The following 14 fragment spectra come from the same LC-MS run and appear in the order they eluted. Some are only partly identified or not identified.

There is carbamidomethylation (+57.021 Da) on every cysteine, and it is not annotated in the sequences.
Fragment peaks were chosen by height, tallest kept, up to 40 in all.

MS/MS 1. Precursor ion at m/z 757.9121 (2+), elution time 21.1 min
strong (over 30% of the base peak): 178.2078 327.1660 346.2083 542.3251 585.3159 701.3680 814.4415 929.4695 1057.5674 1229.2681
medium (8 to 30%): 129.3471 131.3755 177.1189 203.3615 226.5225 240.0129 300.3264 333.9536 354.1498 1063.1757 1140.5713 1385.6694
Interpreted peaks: 346.2083 is y4, 542.3251 is y6, 814.4415 is y9, 929.4695 is y10, 1057.5674 is y11, 701.3680 is y15^2+, 585.3159 is b12^2+
Assignment: ISGTVKN[Deamidated]GTNPVAGAK
Match probability: 90%
Matched intensity: 45%
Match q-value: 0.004
Neutral mass: 1513.810 Da

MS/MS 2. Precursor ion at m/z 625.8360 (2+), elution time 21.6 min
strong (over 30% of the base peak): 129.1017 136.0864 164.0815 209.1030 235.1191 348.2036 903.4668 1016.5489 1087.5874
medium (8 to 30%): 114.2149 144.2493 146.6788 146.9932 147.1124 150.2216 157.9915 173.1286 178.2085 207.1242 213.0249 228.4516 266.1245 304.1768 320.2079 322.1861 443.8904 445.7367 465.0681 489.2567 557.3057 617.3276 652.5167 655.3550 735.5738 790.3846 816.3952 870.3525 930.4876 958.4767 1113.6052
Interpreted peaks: 147.1124 is y1, 790.3846 is y6, 903.4668 is y7, 1016.5489 is y8, 1087.5874 is y9, 164.0815 is b1, 235.1191 is b2, 348.2036 is b3, 129.1017 is y1-18, 136.0864 is a1, 207.1242 is a2, 320.2079 is a3, 617.3276 is p-17^2+, 266.1245 is internal-HQ
Assignment: [Delta:H(2)C(2)]-HAILYHQSQK
Match probability: 75%
Other possibilities: another sequence or form, probability 25%
Neutral mass: 1249.657 Da

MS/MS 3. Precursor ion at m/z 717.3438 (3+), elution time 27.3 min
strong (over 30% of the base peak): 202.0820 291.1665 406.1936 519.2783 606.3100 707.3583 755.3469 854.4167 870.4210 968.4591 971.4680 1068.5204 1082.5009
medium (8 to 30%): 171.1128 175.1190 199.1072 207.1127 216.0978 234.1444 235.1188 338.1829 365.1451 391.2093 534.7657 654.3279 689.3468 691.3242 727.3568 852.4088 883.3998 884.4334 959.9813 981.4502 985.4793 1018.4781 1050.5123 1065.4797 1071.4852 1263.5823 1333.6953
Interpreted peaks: 234.1444 is y2, 291.1665 is y3, 406.1936 is y4, 519.2783 is y5, 606.3100 is y6, 707.3583 is y7, 870.4210 is y8, 971.4680 is y9, 1068.5204 is y10, 534.7657 is y10^2+, 202.0820 is b2, 365.1451 is b3, 755.3469 is b7, 854.4167 is b8, 968.4591 is b9, 1082.5009 is b10, 689.3468 is y7-18, 852.4088 is y8-18, 1050.5123 is y10-18, 884.4334 is y17-18^2+, 1065.4797 is b10-17, 1263.5823 is b12-17, 727.3568 is a7, 171.1128 is internal-PT-28, 199.1072 is internal-PT, 235.1188 is internal-PH, 391.2093 is internal-PHGV
Assignment: SNYPHGVVNNPTYTSLN[Deamidated]GSK
Match probability: 99%
Matched intensity: 82%
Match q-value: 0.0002
Neutral mass: 2149.010 Da

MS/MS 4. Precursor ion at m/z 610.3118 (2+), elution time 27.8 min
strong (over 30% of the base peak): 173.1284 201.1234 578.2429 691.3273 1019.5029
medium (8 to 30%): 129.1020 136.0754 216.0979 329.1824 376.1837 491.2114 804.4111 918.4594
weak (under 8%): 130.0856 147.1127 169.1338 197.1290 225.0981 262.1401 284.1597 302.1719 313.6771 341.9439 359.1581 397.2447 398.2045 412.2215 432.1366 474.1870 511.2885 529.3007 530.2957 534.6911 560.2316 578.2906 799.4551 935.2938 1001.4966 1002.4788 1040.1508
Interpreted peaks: 147.1127 is y1, 262.1401 is y2, 376.1837 is y3, 491.2114 is y4, 578.2429 is y5, 691.3273 is y6, 804.4111 is y7, 918.4594 is y8, 1019.5029 is y9, 201.1234 is b2, 302.1719 is b3, 529.3007 is b5, 129.1020 is y1-18, 130.0856 is y1-17, 359.1581 is y3-17, 474.1870 is y4-17, 560.2316 is y5-18, 1001.4966 is y9-18, 1002.4788 is y9-17, 284.1597 is b3-18, 398.2045 is b4-18, 511.2885 is b5-18, 173.1284 is a2, 216.0979 is internal-TN, 329.1824 is internal-TNL, 432.1366 is internal-SN[Deamidated]ND
Assignment: TVTNLLSN[Deamidated]NDK
Match probability: 98%
Matched intensity: 89%
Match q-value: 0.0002
Neutral mass: 1218.609 Da

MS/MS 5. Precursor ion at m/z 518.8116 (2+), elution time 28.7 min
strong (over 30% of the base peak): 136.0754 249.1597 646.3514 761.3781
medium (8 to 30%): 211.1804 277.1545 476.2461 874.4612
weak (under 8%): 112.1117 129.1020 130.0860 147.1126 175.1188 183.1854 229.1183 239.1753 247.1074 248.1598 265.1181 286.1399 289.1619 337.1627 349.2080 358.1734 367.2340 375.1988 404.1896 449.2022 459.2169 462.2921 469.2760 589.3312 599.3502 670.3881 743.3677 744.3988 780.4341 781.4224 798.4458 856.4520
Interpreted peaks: 147.1126 is y1, 248.1598 is y2, 349.2080 is y3, 462.2921 is y4, 599.3502 is y5, 670.3881 is y6, 798.4458 is y7, 239.1753 is b2, 367.2340 is b3, 129.1020 is y1-18, 130.0860 is y1-17, 780.4341 is y7-18, 781.4224 is y7-17, 211.1804 is a2
Assignment: [Delta:H(2)C(2)]-VLQAHLTTK
Match probability: 30%
Other possibilities: another sequence or form, probability 70%
Neutral mass: 1035.609 Da

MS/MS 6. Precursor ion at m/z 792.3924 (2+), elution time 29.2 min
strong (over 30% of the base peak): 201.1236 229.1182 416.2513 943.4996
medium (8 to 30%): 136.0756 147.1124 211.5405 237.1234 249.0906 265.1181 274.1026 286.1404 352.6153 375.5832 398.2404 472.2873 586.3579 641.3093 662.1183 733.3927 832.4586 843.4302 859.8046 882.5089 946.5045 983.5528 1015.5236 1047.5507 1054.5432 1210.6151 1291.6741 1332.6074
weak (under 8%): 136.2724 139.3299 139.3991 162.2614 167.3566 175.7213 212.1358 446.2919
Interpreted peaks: 147.1124 is y1, 416.2513 is y4, 586.3579 is y6, 733.3927 is y7, 832.4586 is y8, 946.5045 is y9, 1047.5507 is y10, 1210.6151 is y11, 229.1182 is b2, 286.1404 is b3, 398.2404 is y4-18, 882.5089 is y9-64, 983.5528 is y10-64, 201.1236 is a2, 237.1234 is internal-YT-28, 265.1181 is internal-YT, 274.1026 is internal-EGS, 136.0756 is imm Y
Assignment: VEGSYTNVM[Oxidation]GLPTAK as its M+1 isotope
Match probability: 99%
Matched intensity: 59%
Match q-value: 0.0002
Neutral mass: 1582.770 Da (M+1 peak)

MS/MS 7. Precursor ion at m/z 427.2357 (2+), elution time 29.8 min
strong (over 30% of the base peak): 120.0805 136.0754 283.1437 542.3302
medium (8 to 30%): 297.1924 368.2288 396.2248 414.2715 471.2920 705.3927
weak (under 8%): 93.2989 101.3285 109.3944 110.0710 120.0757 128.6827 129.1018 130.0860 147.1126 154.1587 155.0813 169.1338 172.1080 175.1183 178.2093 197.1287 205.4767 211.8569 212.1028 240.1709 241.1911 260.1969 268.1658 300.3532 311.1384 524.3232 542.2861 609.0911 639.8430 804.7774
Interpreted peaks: 147.1126 is y1, 260.1969 is y2, 414.2715 is y4, 471.2920 is y5, 542.3302 is y6, 705.3927 is y7, 311.1384 is b2, 129.1018 is y1-18, 130.0860 is y1-17, 283.1437 is a2, 155.0813 is internal-GP, 212.1028 is internal-GPG, 268.1658 is internal-PGL, 120.0805 is imm F, 136.0754 is imm Y
Assignment: FYAGPGLK as its M+1 isotope
Match probability: 99%
Matched intensity: 77%
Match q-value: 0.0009
Neutral mass: 852.457 Da (M+1 peak)

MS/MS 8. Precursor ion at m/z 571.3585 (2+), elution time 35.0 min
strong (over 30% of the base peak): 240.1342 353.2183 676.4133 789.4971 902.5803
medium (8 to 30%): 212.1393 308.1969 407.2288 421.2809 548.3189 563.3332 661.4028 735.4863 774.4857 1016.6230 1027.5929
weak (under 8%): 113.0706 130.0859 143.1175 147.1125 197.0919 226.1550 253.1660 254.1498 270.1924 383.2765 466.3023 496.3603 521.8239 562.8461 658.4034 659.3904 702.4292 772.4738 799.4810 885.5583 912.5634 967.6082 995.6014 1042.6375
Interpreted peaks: 147.1125 is y1, 407.2288 is y3, 563.3332 is y4, 676.4133 is y5, 789.4971 is y6, 902.5803 is y7, 1016.6230 is y8, 240.1342 is b2, 353.2183 is b3, 466.3023 is b4, 735.4863 is b6, 995.6014 is b8, 130.0859 is y1-17, 659.3904 is y5-17, 772.4738 is y6-17, 885.5583 is y7-17, 212.1393 is a2, 967.6082 is a8, 562.8461 is p-17^2+, 270.1924 is internal-LR, 383.2765 is internal-ILR, 496.3603 is internal-LILR
Assignment: [Delta:H(2)C(2)]-VNLILRPYK
Match probability: 75%
Other possibilities: another sequence or form, probability 25%
Neutral mass: 1140.702 Da

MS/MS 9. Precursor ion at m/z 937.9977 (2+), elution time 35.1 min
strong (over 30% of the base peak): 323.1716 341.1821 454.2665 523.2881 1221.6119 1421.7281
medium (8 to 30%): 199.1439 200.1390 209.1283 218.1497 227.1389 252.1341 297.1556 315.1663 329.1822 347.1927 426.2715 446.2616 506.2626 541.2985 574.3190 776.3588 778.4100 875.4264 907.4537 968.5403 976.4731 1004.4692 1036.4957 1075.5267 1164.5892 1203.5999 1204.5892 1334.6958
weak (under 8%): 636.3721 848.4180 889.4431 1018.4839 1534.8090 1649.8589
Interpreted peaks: 218.1497 is y2, 347.1927 is y3, 446.2616 is y4, 574.3190 is y5, 778.4100 is y7, 907.4537 is y8, 1036.4957 is y9, 1164.5892 is y10, 1221.6119 is y11, 1334.6958 is y12, 1421.7281 is y13, 1534.8090 is y14, 227.1389 is b2, 341.1821 is b3, 454.2665 is b4, 541.2985 is b5, 968.5403 is b9, 200.1390 is y2-18, 329.1822 is y3-18, 889.4431 is y8-18, 1018.4839 is y9-18, 1203.5999 is y11-18, 1204.5892 is y11-17, 209.1283 is b2-18, 323.1716 is b3-18, 523.2881 is b5-18, 636.3721 is b6-18, 199.1439 is a2, 426.2715 is a4, 297.1556 is internal-SNI-18, 315.1663 is internal-SNI
Assignment: [Delta:H(2)C(2)]-ISNISIGKEEGFQVEAK
Match probability: 90%
Matched intensity: 90%
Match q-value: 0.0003
Neutral mass: 1873.981 Da

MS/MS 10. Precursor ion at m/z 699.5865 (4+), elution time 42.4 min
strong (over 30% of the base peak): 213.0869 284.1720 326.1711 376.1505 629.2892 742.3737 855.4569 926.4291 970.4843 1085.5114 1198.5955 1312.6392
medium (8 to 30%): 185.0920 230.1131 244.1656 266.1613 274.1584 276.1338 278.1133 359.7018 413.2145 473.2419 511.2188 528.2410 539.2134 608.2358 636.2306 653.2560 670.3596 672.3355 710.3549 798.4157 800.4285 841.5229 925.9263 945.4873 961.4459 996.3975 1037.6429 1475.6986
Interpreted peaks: 284.1720 is y2, 413.2145 is y3, 528.2410 is y4, 629.2892 is y5, 742.3737 is y6, 855.4569 is y7, 970.4843 is y8, 1085.5114 is y9, 1198.5955 is y10, 1312.6392 is y11, 1475.6986 is y12, 925.9263 is y15^2+, 961.4459 is y16^2+, 274.1584 is b2, 945.4873 is b8, 473.2419 is b8^2+, 266.1613 is y2-18, 511.2188 is y4-17, 185.0920 is internal-PD-28, 213.0869 is internal-PD, 276.1338 is internal-FQ, 278.1133 is internal-YN, 326.1711 is internal-PDL, 376.1505 is internal-PDY, 539.2134 is internal-PDYY, 653.2560 is internal-PDYYN, 672.3355 is internal-PDLFQA, 926.4291 is y15^2+ iso1
Assignment: MK[Methyl]PDLFQAPDYYNLDDLLTDEHK
Match probability: 75%
Other possibilities: MKPD[Methyl]LFQAPDYYNLDDLLTDEHK, probability 10%; another sequence or form, probability 15%
The doubt is over which residue is modified.
Neutral mass: 2794.317 Da

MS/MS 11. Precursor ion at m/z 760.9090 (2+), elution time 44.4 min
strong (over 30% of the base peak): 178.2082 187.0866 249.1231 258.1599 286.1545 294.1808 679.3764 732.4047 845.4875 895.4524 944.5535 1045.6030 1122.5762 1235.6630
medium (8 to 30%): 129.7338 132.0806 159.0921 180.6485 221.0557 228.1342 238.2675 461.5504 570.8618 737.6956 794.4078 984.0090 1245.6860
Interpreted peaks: 294.1808 is y2, 679.3764 is y6, 794.4078 is y7, 895.4524 is y8, 1122.5762 is y10, 1235.6630 is y11, 286.1545 is b2, 258.1599 is a2, 228.1342 is internal-LN, 159.0921 is imm W
Assignment: VWLNLTN[Deamidated]SQGLFK
Match probability: 98%
Matched intensity: 42%
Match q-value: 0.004
Neutral mass: 1519.803 Da

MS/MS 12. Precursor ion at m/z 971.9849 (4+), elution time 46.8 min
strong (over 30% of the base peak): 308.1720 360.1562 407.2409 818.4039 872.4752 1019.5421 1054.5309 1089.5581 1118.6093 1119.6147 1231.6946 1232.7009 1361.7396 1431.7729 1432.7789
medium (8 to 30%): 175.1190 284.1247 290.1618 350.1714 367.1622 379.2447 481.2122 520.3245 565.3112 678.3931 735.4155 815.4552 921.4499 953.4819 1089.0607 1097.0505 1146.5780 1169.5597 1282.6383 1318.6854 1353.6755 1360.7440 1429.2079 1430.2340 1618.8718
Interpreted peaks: 175.1190 is y1, 818.4039 is y7, 1054.5309 is y9, 1169.5597 is y10, 1282.6383 is y11, 1353.6755 is y12, 1429.2079 is y26^2+
Assignment: AVPFDPADTIPLGYKSNITGDMNIAIDHVEGELTNR as its M+1 isotope
Match probability: 60%
Other possibilities: another sequence or form, probability 40%
Neutral mass: 3883.910 Da (M+1 peak)

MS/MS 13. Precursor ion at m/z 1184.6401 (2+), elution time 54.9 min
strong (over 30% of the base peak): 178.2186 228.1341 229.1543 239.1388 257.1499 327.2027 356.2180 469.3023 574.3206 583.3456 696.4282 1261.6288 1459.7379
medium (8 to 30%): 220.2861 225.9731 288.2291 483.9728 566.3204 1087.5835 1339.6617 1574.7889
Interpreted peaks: 574.3206 is y5, 1087.5835 is y11, 1261.6288 is y13, 1459.7379 is y15, 257.1499 is b2, 356.2180 is b3, 469.3023 is b4, 583.3456 is b5, 696.4282 is b6, 239.1388 is b2-18, 566.3204 is b5-17, 229.1543 is a2, 228.1341 is internal-IN, 327.2027 is internal-VIN
Assignment: [Acetyl]-TIVINLVNPTSSGGTANLLQDAK
Match probability: 40%
Other possibilities: another sequence or form, probability 60%
Neutral mass: 2367.266 Da

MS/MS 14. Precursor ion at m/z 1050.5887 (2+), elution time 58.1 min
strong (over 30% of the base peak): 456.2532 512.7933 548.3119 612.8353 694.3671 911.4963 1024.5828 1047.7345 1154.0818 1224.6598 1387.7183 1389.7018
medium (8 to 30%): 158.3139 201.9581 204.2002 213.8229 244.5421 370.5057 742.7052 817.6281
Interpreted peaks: none made
Assignment: unidentified
Neutral mass: 2099.163 Da

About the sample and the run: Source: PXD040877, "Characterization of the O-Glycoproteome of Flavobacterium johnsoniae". Sample from Flavobacterium johnsoniae UW101. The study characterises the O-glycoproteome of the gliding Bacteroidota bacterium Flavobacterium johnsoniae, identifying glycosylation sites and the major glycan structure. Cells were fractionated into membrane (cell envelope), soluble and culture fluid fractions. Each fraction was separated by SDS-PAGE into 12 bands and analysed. The peptides come from proteins digested with trypsin. Spectra were acquired on Orbitrap Fusion Lumos.